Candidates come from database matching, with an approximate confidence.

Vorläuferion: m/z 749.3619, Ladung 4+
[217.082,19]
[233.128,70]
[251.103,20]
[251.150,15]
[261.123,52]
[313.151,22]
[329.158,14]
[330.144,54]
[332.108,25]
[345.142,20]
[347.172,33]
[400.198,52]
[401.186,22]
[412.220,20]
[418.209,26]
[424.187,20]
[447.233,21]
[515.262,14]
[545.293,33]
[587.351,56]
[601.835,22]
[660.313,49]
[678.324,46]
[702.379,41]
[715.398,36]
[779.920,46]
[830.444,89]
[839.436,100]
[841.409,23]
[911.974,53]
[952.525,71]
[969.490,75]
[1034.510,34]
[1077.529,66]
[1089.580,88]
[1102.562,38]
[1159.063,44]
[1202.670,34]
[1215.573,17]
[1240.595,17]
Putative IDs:
1. QAFAPYYSEDYTENLLHLHDAEIVR [near certain]
Chemical formula: C136H196N34O43
Theoretical neutral mass: 2993.4196 Da
Mass error: -0.4 ppm
Backbone bonds with an ion: 16 of 24
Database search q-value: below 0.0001
Protein match: Protein regulator of cytokinesis 1 (Prc1, Q99K43)
Protein positions: 316-340
Measured neutral mass: 2993.418 Da
Matched peaks: 217.082 -> int(SE), 233.128 -> int(PY-CO), 251.103 -> int(YS), 251.150 -> int(LH), 261.123 -> int(PY), 329.158 -> b3-H2O, 330.144 -> b3-NH3, 332.108 -> int(SED), 345.142 -> int(TEN), 347.172 -> b3, 400.198 -> b4-H2O, 401.186 -> b4-NH3, 418.209 -> b4, 424.187 -> int(PYY), 515.262 -> b5, 545.293 -> y9^2, 587.351 -> y5, 601.835 -> y10^2, 660.313 -> b6-H2O, 678.324 -> b6, 702.379 -> y6, 715.398 -> y12^2, 779.920 -> y13^2, 830.444 -> y14^2, 839.436 -> y7, 911.974 -> y15^2, 952.525 -> y8, 969.490 -> y16^2, 1077.529 -> y18^2, 1089.580 -> y9, 1159.063 -> y19^2, 1202.670 -> y10, 1240.595 -> y20^2

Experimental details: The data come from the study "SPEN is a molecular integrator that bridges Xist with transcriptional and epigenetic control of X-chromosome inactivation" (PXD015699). The sample comes from Mus musculus. Conditions of this sample: material: nuclear extract; extract: GFP-trap immunoprecipitate. The proteins had been digested by trypsin. Acquisition details: instrument Q Exactive HF-X, fragmentation HCD.